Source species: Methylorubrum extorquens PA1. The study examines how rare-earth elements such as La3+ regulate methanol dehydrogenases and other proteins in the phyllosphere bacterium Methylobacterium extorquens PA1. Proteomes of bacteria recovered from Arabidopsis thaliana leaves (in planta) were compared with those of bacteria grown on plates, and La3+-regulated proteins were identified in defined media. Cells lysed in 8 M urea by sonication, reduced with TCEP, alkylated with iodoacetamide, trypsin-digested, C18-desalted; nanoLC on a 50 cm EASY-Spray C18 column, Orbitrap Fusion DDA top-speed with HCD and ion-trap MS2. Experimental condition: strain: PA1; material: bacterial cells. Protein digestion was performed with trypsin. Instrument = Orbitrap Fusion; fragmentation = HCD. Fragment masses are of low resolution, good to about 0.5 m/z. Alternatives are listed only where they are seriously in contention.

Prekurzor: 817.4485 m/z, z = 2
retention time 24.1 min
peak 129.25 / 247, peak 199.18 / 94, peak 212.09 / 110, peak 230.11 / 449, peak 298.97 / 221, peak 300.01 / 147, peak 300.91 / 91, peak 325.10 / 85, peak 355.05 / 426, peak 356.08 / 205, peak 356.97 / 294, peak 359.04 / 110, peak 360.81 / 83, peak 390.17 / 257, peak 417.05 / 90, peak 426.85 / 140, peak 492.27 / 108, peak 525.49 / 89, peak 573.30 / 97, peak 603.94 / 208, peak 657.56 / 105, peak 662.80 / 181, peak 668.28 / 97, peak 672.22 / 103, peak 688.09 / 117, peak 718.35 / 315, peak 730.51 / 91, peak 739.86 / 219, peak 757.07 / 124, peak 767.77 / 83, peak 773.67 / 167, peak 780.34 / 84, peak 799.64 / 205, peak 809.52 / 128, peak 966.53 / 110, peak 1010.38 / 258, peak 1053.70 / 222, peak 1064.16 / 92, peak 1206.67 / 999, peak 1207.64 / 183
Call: VVTKPVKEFTDSAGR, near certain
PTMs: none
Formula: C72H120N20O23
Theoretical neutral mass: 1632.8835 Da
Error: -0.7 ppm
Bonds covered: 7 of 14
Precursor neutral mass: 1632.882 Da
Order not shown by the fragments: T3-K4, K7-D11, S12-G14
Peak assignments: b2+ at 199.18, y4+ at 390.17, b5+ at 525.49, y11++ at 603.94, y13++ at 718.35, b14++ at 730.51, y14++ at 767.77, y9+ at 1010.38, y11+ at 1206.67, y11+ isotope at 1207.64